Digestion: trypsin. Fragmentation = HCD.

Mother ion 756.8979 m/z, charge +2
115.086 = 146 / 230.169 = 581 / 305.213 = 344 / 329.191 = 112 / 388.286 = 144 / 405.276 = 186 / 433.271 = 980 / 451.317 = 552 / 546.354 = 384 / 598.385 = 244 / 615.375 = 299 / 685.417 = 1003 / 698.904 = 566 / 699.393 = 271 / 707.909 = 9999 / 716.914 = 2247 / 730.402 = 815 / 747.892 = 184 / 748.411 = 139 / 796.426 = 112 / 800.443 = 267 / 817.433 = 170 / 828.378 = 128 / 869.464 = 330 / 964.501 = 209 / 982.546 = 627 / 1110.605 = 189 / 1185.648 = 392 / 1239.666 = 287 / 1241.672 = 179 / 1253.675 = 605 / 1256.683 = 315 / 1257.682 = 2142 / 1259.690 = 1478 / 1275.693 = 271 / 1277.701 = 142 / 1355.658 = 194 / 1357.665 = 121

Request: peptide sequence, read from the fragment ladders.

The neutral mass of the precursor (m/z 756.8979, 2+) is 1511.781 Da.

y ladder (C-terminus first), start = water + proton (19.018):
y1 451.317: +432.299 = K(+304.21)
y2 598.385: +147.068 = F
y3 685.417: +87.032 = S
y4 800.443: +115.026 = D
Beyond the last y ion, up to the whole peptide (MH+): 712.35 = unidentified residues

In the b series, reading runs from the N-terminus and begins at a proton (1.007):
b1 433.271: +432.264 = Q with the terminal +304.21
b2 546.354: +113.083 = L/I
b ion 828.378: +282.024 = unidentified residues
How far from the last b ion to MH+ minus water? 666.40 = unidentified residues

Between the cleavages of b 546.354 and y 800.443, by the precursor mass: 167.00 = S(+79.97)

The matching sequence is [TMTpro]-QLS[Phospho]DSFK[TMTpro], which has a calculated mass of 1511.788 Da. Note that the steps do not separate L from I.

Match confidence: very high, 99%
Marked peaks:
- whole tag, 305.213
- a1, 405.276
- b1, 433.271
- y1, 451.317
- b2, 546.354
- y2, 598.385
- b3-H3PO4, 615.375
- y3, 685.417
- precursor-H3PO4++, 707.909
- b4-H3PO4, 730.402
- precursor-H2O++, 747.892
- y4, 800.443
- b5-H3PO4, 817.433
- b4, 828.378
- y5-H3PO4, 869.464
- b6-H3PO4, 964.501
- y6-H3PO4, 982.546